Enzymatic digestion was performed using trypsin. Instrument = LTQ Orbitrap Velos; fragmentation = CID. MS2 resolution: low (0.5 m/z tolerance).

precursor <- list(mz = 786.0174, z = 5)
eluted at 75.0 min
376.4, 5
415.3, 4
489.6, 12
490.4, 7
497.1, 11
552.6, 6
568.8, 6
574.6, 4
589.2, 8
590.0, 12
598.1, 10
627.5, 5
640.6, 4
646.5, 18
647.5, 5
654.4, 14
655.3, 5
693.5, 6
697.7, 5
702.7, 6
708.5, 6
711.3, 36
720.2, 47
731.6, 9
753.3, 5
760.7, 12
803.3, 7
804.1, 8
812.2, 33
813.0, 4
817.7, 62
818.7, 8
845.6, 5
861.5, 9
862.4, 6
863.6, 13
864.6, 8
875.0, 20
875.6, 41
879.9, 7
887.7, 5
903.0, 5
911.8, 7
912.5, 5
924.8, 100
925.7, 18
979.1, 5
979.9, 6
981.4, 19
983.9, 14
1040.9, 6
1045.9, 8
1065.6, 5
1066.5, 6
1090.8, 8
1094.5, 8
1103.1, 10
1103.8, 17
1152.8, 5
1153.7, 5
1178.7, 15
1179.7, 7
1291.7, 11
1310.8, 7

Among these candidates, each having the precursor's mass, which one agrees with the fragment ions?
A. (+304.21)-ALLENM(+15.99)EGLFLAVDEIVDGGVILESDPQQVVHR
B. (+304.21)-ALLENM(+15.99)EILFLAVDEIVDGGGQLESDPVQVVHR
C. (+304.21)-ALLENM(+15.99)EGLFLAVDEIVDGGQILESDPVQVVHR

The answer is (+304.21)-ALLENM(+15.99)EGLFLAVDEIVDGGVILESDPQQVVHR, option A.

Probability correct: 0.99
Assignments:
376.4 → b1
497.1 → b6++
574.6 → a3
590.0 → b8++
598.1 → y10++
646.5 → b9++
654.4 → y11++ or y18+++
711.3 → y12++
720.2 → b10++
731.6 → b4
760.7 → y13++
812.2 → b12++
817.7 → y15++
863.6 → y7
864.6 → y7 isotope
875.0 → y16++
924.8 → y17++
981.4 → y18++
1065.6 → y9
1103.1 → y20++
1152.8 → y21++
1178.7 → b8
1179.7 → b8 isotope
1291.7 → b9